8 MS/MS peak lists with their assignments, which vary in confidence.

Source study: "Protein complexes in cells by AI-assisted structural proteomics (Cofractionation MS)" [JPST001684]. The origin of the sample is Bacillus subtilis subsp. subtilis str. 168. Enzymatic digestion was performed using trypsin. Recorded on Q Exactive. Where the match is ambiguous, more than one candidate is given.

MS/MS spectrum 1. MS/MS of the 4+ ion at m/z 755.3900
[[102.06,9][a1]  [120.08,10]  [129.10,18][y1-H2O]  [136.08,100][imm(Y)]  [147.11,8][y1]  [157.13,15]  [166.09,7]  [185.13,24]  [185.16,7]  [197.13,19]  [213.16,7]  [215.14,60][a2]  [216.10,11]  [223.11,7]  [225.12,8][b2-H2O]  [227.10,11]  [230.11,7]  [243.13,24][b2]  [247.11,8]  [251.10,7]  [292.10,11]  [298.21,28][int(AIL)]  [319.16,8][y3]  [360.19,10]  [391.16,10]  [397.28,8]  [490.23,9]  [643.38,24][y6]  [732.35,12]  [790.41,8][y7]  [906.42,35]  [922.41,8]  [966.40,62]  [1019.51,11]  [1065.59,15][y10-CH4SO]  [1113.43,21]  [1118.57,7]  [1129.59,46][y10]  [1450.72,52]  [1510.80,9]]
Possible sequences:
#1 ELYSQTQAILNKEEIEPEIM[Oxidation]PVKGDK (0.60)

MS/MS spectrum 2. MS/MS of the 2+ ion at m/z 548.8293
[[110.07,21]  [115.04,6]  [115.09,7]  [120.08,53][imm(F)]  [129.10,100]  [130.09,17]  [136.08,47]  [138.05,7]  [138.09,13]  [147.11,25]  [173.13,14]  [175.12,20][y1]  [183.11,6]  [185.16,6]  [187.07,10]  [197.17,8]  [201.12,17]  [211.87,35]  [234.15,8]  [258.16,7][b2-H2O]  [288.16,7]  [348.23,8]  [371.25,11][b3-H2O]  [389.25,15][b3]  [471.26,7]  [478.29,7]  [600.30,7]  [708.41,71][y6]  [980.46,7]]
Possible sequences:
#1 KFIPLPPER (0.85)
Elemental formula: C53H85N13O12 | Precursor error: -0.0 ppm | Protein: UvrABC system protein A (uvrA, O34863)

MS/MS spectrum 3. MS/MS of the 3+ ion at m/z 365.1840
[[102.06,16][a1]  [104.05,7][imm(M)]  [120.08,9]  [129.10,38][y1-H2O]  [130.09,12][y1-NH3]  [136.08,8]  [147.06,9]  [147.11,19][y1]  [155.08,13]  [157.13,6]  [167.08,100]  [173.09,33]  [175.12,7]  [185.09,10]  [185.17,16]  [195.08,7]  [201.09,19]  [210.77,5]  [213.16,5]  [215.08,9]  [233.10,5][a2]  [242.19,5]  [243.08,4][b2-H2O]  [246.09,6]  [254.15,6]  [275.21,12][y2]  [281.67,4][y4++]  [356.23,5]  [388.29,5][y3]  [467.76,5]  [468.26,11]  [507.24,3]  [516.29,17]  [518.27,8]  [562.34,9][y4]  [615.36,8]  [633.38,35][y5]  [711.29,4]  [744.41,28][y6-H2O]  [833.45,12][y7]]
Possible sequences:
#1 EMAEAC[+71.0371]IKK (0.90)
Protein: DNA polymerase/3'-5' exonuclease PolX (polX, P94544)

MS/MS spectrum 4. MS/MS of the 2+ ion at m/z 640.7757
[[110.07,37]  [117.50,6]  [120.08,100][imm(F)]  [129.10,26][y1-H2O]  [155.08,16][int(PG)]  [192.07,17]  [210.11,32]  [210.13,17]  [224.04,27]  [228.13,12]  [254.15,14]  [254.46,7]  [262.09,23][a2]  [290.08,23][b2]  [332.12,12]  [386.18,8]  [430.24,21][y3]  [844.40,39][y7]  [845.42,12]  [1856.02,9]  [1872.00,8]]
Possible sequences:
#1 DC[+71.0371]FPGMEPWK (0.90)
Protein: Probable hydrolase YhcX (yhcX, P54608)

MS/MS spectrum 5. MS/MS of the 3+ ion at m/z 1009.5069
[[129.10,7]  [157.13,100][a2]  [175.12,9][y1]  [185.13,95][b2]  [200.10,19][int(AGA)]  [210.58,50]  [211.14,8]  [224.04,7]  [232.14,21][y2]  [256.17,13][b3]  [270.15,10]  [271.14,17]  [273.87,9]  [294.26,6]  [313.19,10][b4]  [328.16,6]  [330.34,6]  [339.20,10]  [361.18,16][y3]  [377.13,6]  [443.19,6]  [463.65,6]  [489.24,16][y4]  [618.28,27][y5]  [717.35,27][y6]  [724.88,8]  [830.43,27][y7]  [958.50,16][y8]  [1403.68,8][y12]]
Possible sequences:
#1 ALAGAGADIIGTSHTSSLSETQQLVEQEGR (0.90)
Elemental formula: C125H208N38O49 | Precursor error: +1.2 ppm | Protein: 2-dehydro-3-deoxy-D-gluconate 5-dehydrogenase (kduD, P50842)

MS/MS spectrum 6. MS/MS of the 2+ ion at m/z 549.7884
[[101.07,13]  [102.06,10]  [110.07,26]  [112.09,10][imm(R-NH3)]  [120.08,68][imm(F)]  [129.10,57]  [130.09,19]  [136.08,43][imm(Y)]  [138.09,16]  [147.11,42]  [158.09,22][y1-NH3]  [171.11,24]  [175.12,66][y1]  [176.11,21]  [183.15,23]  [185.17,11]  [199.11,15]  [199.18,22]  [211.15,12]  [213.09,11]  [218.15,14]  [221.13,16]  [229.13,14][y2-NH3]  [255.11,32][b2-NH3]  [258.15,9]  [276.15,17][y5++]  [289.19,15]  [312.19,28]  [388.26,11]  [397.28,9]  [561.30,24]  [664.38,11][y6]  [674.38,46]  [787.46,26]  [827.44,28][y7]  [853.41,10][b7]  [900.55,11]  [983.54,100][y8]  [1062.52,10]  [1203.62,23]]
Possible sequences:
#1 DRYLSFAAR (0.99)
Elemental formula: C49H75N15O14 | Precursor error: +0.4 ppm | Protein: Uncharacterized HTH-type transcriptional regulator YwbI (ywbI, P39592)

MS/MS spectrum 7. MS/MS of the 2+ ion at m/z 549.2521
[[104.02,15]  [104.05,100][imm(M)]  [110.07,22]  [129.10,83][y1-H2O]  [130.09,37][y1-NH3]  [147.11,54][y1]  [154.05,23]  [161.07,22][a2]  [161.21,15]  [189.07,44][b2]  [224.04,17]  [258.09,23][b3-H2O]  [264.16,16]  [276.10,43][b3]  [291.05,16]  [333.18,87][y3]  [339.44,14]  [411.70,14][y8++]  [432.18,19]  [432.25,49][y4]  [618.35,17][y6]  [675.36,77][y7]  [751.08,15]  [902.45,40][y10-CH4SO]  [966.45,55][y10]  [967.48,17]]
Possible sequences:
#1 MGSM[Oxidation]GSVVGEK (0.99)
Elemental formula: C43H76N12O17S2 | Precursor error: +0.3 ppm | Protein: Acetyl-coenzyme A carboxylase carboxyl transferase subunit beta (accD, C0SP93)

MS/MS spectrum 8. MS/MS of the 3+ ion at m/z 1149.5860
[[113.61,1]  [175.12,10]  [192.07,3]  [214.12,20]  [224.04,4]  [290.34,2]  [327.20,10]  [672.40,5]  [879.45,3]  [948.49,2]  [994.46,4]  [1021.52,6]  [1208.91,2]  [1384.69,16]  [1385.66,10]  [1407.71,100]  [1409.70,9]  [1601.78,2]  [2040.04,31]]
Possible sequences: unassigned